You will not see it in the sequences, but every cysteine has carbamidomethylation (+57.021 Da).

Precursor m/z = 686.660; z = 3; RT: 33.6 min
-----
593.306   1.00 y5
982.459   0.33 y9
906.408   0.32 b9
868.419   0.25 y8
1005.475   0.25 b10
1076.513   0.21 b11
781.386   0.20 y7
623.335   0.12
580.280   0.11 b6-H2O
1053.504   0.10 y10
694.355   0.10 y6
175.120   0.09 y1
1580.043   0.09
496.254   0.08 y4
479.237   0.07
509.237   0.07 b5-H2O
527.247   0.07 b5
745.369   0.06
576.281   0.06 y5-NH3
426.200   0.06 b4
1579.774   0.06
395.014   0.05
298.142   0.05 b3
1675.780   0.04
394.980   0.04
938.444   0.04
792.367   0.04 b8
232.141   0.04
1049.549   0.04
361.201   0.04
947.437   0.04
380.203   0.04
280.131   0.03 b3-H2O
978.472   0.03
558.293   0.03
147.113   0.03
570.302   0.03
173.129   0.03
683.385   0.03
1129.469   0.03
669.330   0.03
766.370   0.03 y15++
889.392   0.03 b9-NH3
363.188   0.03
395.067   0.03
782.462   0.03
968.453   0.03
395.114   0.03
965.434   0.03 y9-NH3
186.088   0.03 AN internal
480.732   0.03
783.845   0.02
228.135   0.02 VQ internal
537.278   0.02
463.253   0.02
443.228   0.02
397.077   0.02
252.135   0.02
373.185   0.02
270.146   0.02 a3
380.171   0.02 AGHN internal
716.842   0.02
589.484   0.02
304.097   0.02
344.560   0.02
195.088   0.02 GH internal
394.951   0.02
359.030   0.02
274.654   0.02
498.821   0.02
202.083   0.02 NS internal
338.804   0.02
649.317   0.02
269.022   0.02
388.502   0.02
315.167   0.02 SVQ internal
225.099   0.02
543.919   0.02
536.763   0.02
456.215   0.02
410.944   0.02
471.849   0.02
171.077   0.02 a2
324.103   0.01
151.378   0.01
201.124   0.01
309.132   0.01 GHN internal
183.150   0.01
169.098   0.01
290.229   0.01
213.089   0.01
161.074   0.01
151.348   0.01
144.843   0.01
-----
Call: [Gln->pyro-Glu]-QSVQTAGHNVANSSTPGYTR
Reliability: secure, 99%
Mods: cyclisation to pyroglutamate on the N-terminus
Formula: C85H132N28O32
Matched intensity: 67%
Backbone bonds with an ion: 13 of 19
From protein: Flagellar hook-associated protein 1 (flgK, A0A0B7GSY7)
Neutral mass: 2056.958 Da
Order not fixed by the main ion series: Q1-V3, A6-H8, G17-T19

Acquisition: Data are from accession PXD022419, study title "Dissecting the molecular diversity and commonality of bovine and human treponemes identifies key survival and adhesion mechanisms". enzyme=trypsin. The instrument used was Q Exactive.